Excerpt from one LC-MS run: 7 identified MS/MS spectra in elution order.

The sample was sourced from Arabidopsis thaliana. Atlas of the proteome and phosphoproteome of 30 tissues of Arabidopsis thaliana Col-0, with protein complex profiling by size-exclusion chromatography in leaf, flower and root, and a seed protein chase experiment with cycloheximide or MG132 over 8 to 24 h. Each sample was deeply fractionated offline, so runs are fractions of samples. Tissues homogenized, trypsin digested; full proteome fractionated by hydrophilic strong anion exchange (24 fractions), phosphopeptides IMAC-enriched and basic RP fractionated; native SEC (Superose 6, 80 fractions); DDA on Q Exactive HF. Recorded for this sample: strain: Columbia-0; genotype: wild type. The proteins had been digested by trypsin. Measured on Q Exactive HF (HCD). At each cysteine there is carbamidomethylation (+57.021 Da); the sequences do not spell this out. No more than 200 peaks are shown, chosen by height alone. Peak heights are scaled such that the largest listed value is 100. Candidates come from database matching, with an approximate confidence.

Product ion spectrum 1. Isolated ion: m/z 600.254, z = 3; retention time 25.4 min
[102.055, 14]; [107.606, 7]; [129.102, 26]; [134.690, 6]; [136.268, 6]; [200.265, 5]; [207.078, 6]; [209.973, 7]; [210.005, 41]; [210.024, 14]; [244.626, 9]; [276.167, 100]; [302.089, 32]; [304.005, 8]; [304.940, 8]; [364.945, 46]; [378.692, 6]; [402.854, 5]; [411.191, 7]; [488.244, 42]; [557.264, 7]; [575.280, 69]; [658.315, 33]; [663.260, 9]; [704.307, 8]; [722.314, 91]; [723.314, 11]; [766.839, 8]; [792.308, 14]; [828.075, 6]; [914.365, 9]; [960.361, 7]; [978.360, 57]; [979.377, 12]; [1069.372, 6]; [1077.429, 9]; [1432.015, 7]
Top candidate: KM(+15.99)EEEEEGVM(+15.99)SPDTR (0.99)
Mods: oxidation on M2 and oxidation on M10; Monoisotopic mass: 1797.7397 Da; Matched intensity: 65%
Fragment ions:
102.055,imm(E)
244.626,y4²⁺
276.167,y2
411.191,y7²⁺
488.244,y4
557.264,y5-H2O
575.280,y5
658.315,y6-CH4SO
663.260,b5
704.307,y6-H2O
722.314,y6
723.314,y6 M+1
792.308,b6
914.365,b8-CH4SO
960.361,b8-H2O
978.360,b8
1077.429,b9

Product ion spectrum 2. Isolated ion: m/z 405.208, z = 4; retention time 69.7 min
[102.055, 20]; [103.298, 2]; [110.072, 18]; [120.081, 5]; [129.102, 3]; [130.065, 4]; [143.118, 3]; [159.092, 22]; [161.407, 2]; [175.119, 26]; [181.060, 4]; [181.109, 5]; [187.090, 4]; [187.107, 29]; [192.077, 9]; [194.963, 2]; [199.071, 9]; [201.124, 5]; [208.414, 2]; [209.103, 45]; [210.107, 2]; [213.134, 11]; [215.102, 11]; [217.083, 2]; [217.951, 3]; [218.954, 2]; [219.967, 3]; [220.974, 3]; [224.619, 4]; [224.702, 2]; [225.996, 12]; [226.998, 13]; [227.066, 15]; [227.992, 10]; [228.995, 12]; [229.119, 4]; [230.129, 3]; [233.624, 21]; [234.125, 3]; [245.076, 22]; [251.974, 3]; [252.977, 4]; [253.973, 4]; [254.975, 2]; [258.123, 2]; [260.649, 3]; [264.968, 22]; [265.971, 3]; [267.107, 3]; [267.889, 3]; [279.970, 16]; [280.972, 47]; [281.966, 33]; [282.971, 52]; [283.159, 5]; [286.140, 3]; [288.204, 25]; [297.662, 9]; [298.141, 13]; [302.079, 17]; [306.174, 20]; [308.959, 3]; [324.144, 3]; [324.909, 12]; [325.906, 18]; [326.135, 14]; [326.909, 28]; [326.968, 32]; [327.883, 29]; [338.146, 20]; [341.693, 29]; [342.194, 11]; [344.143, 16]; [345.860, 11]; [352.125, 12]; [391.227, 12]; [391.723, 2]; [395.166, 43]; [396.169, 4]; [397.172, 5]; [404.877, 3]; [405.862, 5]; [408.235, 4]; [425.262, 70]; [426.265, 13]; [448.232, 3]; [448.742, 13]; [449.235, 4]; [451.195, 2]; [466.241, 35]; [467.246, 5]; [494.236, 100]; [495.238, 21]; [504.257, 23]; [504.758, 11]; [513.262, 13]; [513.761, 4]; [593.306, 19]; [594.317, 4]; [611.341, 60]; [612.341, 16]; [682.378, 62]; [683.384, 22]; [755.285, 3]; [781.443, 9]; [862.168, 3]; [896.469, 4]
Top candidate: AHEGVVEDVAWHLR (0.99)
Mods: none; Monoisotopic mass: 1616.8059 Da; Matched intensity: 64%
Fragment ions:
102.055,imm(E)
110.072,imm(H)
159.092,imm(W)
175.119,y1
181.109,a2
187.107,internal DV-CO
201.124,internal VE-CO
209.103,b2
210.107,b2 M+1
213.134,y3²⁺
215.102,internal DV
217.083,internal ED-CO
227.066,internal ED-H2O
229.119,internal VE
230.129,internal AW-CO
245.076,internal ED
258.123,internal AW
267.107,internal HE
286.140,internal EGV
288.204,y2
297.662,y4-NH3²⁺
306.174,y4²⁺
324.144,internal WH
326.135,internal VED-H2O
338.146,b3
341.693,y5²⁺
342.194,y5²⁺ M+1
344.143,internal VED
391.227,y6²⁺
395.166,b4
396.169,b4 M+1
408.235,y3-NH3
425.262,y3
426.265,y3 M+1
448.742,y7²⁺
466.241,a5
467.246,a5 M+1
494.236,b5
495.238,b5 M+1
504.257,y8-H2O²⁺
504.758,y8-H2O²⁺ M+1
513.262,y8²⁺
513.761,y8²⁺ M+1
593.306,b6
594.317,y4-NH3
611.341,y4
612.341,y4 M+1
682.378,y5
683.384,y5 M+1
781.443,y6
896.469,y7

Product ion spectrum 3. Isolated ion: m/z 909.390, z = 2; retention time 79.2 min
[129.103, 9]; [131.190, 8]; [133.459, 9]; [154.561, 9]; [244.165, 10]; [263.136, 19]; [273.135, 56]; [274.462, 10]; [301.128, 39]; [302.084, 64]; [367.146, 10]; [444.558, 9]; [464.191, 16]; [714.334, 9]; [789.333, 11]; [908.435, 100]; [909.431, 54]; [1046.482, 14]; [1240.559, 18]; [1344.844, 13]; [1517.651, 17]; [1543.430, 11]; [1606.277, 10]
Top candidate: NWYNSEGFSCELSPK (0.90)
Mods: only the fixed ones; Monoisotopic mass: 1816.7726 Da; Matched intensity: 28%
Fragment ions:
129.103,y1-H2O
244.165,y2
273.135,a2
301.128,b2
464.191,b3
1517.651,y13

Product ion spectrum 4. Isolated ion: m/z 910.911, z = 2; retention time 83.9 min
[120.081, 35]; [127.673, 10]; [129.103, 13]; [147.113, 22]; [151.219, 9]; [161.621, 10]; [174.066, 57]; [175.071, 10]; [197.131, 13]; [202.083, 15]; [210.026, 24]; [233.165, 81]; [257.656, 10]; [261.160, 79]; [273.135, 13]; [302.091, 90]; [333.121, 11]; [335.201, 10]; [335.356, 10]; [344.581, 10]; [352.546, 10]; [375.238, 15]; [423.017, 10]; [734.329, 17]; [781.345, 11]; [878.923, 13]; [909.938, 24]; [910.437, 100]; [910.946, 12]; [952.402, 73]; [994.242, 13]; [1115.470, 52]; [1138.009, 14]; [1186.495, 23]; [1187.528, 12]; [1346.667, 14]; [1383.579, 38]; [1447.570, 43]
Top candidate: LFIGGM(+15.99)AYSMDEDSLR (0.90)
Mods: oxidation on M6; Monoisotopic mass: 1819.8121 Da; Matched intensity: 46%
Fragment ions:
120.081,imm(F)
233.165,a2
261.160,b2
333.121,internal GGM(+15.99)A
375.238,y3
734.329,y6
952.402,y8
1115.470,y9
1186.495,y10
1383.579,y13-CH4SO
1447.570,y13

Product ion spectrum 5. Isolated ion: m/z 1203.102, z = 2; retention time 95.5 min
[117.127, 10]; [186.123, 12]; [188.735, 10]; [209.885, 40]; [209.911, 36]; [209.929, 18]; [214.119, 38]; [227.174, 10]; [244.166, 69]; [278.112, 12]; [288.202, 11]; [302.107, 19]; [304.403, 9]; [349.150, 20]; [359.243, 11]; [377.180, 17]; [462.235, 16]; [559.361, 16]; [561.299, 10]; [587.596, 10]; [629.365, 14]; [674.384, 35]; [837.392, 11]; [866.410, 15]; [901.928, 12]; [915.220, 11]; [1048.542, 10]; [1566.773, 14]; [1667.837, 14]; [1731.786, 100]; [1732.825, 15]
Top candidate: LLVNYAPNVDEEM(+15.99)NIDSLALR (0.90)
Mods: oxidation on M13; Monoisotopic mass: 2404.1944 Da; Matched intensity: 16%
Fragment ions:
227.174,b2
288.202,y2
359.243,y3
674.384,b6
866.410,y15²⁺
901.928,y16²⁺
1048.542,y9

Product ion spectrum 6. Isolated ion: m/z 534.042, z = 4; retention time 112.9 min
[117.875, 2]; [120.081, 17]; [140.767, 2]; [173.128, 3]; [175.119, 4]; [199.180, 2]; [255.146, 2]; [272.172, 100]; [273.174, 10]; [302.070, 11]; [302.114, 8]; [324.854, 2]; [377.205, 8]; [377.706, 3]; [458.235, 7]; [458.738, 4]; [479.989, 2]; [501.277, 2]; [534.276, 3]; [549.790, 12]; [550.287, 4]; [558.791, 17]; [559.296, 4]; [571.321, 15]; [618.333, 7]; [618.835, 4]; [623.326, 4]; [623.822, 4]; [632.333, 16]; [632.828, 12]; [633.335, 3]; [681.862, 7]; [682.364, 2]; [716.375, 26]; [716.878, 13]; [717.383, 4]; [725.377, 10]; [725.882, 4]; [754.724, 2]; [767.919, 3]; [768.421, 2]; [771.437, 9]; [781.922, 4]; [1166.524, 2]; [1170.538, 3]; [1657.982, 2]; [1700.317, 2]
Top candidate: RRPLDDYISFVSLLADPR (0.99)
Mods: none; Monoisotopic mass: 2132.1378 Da; Matched intensity: 82%
Fragment ions:
120.081,imm(F)
175.119,y1
255.146,y2-NH3
272.172,y2
273.174,y2 M+1
377.205,b6²⁺
377.706,b6²⁺ M+1
458.235,y4
549.790,b9-H2O²⁺
550.287,b9-H2O²⁺ M+1
558.791,b9²⁺
559.296,b9²⁺ M+1
571.321,y5
623.326,b10-H2O²⁺
623.822,b10-NH3²⁺
632.333,b10²⁺
632.828,b10²⁺ M+1
633.335,b10²⁺ M+2
681.862,b11²⁺
682.364,b11²⁺ M+1
716.375,b12-H2O²⁺
716.878,b12-H2O²⁺ M+1
717.383,b12-H2O²⁺ M+2
725.377,b12²⁺
725.882,b12²⁺ M+1
771.437,y7
781.922,b13²⁺

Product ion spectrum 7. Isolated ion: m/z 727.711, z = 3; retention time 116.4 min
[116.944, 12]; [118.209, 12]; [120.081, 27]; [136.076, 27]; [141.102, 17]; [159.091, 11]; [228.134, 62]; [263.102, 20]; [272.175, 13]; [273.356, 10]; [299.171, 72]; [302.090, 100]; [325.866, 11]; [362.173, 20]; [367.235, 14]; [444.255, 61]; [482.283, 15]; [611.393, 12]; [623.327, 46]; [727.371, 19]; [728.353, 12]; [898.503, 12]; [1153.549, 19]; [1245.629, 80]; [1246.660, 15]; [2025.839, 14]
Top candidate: LNALDFVYPSYATMLGHLR (0.90)
Mods: none; Monoisotopic mass: 2180.1088 Da; Matched intensity: 52%
Fragment ions:
120.081,imm(F)
136.076,imm(Y)
228.134,b2
263.102,internal DF
299.171,b3
362.173,internal DFV
482.283,y4
623.327,y11²⁺
898.503,y8
1245.629,y11